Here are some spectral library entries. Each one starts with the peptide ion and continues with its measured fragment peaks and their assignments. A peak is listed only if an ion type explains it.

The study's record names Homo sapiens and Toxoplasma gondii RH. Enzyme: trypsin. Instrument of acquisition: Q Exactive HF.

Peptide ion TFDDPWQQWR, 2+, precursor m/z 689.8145
120.081 = 25 imm F
175.120 = 24 y1
221.129 = 96 a2
249.124 = 19 b2
361.198 = 16 y2
364.149 = 12 b3
450.727 = 27 y6++
472.233 = 10 y3-NH3
489.259 = 39 y3
600.289 = 23 y4-NH3
617.318 = 82 y4
803.396 = 128 y5
883.418 = 61 y6-NH3
900.450 = 1000 y6
1015.482 = 107 y7
1130.507 = 327 y8
How sure: 0.99